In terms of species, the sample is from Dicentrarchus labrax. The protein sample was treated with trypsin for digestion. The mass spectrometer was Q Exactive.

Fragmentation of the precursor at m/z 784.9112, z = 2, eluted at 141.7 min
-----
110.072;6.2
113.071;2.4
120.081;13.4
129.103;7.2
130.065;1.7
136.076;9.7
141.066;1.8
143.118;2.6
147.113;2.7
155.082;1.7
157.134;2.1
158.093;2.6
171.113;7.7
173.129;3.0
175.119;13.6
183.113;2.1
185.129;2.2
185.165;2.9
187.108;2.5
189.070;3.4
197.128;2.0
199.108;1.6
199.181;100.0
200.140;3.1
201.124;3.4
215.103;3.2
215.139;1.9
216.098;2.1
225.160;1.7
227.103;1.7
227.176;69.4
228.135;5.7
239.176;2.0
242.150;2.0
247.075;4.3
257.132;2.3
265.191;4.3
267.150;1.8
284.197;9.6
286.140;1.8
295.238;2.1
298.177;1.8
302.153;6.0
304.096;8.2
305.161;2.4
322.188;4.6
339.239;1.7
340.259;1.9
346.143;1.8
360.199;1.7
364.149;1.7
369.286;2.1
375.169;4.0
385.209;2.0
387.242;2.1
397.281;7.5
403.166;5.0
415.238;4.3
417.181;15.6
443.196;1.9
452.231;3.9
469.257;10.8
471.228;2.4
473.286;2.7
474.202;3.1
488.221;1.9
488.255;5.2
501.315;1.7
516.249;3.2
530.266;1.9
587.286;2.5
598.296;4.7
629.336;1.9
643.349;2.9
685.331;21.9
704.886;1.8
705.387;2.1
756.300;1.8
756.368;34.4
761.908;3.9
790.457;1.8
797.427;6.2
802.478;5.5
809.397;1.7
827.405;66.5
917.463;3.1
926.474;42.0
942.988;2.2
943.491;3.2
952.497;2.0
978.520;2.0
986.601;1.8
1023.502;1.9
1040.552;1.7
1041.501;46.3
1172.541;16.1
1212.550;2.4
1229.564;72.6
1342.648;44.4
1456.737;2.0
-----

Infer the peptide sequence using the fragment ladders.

For the precursor at m/z 784.9112 in charge state 2+, the neutral mass is 1567.808 Da.

For the y series, read from the C-terminus and start from water plus a proton (19.018):
y1 175.119: +156.101 = R
y2 322.188: +147.069 = F
y3 469.257: +147.069 = F
y4 598.296: +129.039 = E
y5 685.331: +87.035 = S
y6 756.368: +71.037 = A
y7 827.405: +71.037 = A
y8 926.474: +99.069 = V
y9 1041.501: +115.027 = D
y10 1172.541: +131.040 = M
y11 1229.564: +57.023 = G
y12 1342.648: +113.084 = L/I
What is left from the last y ion to MH+: 226.17 = possibly L/I + L/I

b ladder (N-terminus first), start = proton (1.007):
b2 227.176: +226.169 = possibly L/I + L/I
b3 340.259: +113.083 = L/I
b4 397.281: +57.022 = G
b6 643.349: +246.068 = a mass that would fit D + M

What the steps support is [226.169]LGMDVAASEFFR; they leave the rest open. Any L could be I.

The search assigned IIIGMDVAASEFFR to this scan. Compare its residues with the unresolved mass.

226.169: II, 226.168 by calculation
Peptide mass: 1567.807 Da (calculated).

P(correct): 99%
Labelled peaks:
- Imm-F, 120.08
- IG-CO internal, 143.12
- y1-NH3, 158.09
- IG internal, 171.11
- y1, 175.12
- DV-CO internal, 187.11
- GM internal, 189.07
- a2, 199.18
- DV internal, 215.10
- b2, 227.18
- VAA internal, 242.15
- MD internal, 247.08
- IIG internal, 284.20
- DVA internal, 286.14
- IGM internal, 302.15
- GMD internal, 304.10
- y2-NH3, 305.16
- y2, 322.19
- b3, 340.26
- MDV internal, 346.14
- SEF internal, 364.15
- a4, 369.29
- b4, 397.28
- GMDV internal, 403.17
- IIGM internal, 415.24
- IGMD internal, 417.18
- y3-NH3, 452.23
- y3, 469.26
- y4, 598.30
- b6, 643.35
- y5, 685.33
- y6, 756.37
- y7-H2O, 809.40
- y7, 827.41
- y8, 926.47
- y9, 1041.50
- y10, 1172.54
- y11, 1229.56
- y12, 1342.65